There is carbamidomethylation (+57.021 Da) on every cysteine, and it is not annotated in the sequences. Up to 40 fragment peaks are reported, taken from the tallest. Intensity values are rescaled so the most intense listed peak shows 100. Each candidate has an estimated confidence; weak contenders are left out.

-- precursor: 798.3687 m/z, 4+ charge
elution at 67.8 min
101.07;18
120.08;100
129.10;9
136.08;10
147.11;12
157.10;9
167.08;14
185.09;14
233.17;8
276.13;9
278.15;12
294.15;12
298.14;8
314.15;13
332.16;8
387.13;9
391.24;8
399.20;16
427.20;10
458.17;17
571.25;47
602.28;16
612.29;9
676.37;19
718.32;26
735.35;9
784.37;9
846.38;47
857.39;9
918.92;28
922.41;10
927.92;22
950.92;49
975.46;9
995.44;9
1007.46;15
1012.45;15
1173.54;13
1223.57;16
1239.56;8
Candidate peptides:
#1 CPESLFQPSFLGMESTGVHETTYNSIMK, 0.60
#2 none of these, 0.40
Precursor neutral mass: 3189.446 Da
Peaks accounted for:
101.07,Q immonium
120.08,F immonium
129.10,y(1)-H2O
136.08,Y immonium
147.11,y(1)
278.15,y(2)
314.15,internal PSF-H2O
332.16,internal PSF
387.13,b(3)
391.24,y(3)
612.29,y(10) 2+
784.37,y(14) 2+
1223.57,y(10)

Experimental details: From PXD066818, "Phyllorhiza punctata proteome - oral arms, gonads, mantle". Conditions of this sample: organism: Phyllorhiza punctata; material: mantle; setting: aquarium-maintained adults. Proteins were subjected to digestion with trypsin. Note that the instrument was Q Exactive HF.